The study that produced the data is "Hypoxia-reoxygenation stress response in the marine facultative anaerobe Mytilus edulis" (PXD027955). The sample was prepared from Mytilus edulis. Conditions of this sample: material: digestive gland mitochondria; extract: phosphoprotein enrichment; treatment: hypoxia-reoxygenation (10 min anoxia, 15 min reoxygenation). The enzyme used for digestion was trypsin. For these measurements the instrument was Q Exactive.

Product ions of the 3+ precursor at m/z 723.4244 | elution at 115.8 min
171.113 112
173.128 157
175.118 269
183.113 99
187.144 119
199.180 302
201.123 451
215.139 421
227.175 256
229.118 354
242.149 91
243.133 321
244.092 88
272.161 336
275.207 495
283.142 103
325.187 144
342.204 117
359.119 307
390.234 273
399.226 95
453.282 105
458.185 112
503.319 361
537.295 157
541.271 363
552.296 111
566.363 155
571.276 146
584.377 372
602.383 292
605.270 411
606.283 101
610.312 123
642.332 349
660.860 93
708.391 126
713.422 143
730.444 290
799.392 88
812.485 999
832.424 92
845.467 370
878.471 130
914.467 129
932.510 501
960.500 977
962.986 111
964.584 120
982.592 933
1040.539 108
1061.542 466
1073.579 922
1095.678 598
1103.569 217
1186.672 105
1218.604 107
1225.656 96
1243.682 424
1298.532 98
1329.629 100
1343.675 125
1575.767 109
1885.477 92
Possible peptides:
  KLQTIIDLGLLDDQVIDKK (99%)
Modified residues: none
Chemical formula: C97H170N24O31
Share of listed intensity explained: 65%
From protein: AASS (MEDL_1587, A0A8S3PRE3)
Order not fixed by the main ion series: K1-I5, I6-D7
Identified fragments: y2 275.207, y3 390.234, y4 503.319, y5 602.383, y6 730.444, y7 845.467, y8 960.500, y9 1073.579, y9 2+ 537.295, y10 1186.672, y11 1243.682, b5 584.377, b7 812.485, b9 982.592, b10 1095.678, y6-NH3 713.422, b4-H2O 453.282, b5-H2O 566.363, b9-H2O 964.584, LG internal 171.113, TI-CO internal 187.144, II-CO internal 199.180, ID-CO internal 201.123, TI internal 215.139, II internal 227.175, ID internal 229.118, LQ internal 242.149, DQ internal 244.092, IID internal 342.204, DDQ internal 359.119, IDLG internal 399.226, DDQV internal 458.185